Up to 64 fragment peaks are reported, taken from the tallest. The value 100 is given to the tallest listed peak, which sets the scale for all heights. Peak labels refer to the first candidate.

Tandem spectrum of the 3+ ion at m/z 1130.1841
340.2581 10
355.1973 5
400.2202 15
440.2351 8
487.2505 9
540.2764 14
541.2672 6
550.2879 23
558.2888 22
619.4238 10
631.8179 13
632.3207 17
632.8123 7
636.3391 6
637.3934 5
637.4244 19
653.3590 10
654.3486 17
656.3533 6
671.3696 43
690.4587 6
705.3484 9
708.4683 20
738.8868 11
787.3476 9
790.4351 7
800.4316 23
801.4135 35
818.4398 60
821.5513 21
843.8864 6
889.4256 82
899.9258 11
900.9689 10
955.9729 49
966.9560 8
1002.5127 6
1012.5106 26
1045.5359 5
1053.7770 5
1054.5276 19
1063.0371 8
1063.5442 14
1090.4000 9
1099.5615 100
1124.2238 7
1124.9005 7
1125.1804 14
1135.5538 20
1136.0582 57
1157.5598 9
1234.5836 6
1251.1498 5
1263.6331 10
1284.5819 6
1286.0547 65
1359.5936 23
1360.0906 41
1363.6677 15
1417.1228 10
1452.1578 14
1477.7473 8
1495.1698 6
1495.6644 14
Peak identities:
m/z 1286.05: y(21)(2+)
m/z 1359.59: y(22)(2+) +F
m/z 1495.17: y(25)(2+) +SAL
m/z 400.22: b(4)
m/z 487.25: b(5) +S
m/z 558.29: b(6) +A
m/z 671.37: b(7) +L
m/z 818.44: b(8) +F
m/z 540.28: b(6)-H2O
m/z 541.27: b(6)-NH3
m/z 653.36: b(7)-H2O
m/z 654.35: b(7)-NH3
m/z 800.43: b(8)-H2O
m/z 801.41: b(8)-NH3
m/z 1360.09: y(22)(2+) M+1
m/z 1495.66: y(25)(2+) M+1
Peptide call: TANLSALFPC(cam)GDSMVC(cam)IIDDREDVWNYAR (0.60)

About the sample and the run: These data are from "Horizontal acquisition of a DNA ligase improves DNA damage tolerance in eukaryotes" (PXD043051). Species: Adineta vaga. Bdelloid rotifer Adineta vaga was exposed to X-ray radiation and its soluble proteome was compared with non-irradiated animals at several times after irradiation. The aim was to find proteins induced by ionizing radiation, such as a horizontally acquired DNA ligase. Sample details: material: whole animal soluble protein extract. Enzyme used for proteolysis: trypsin. Tandem mass spectra were obtained on timsTOF Pro.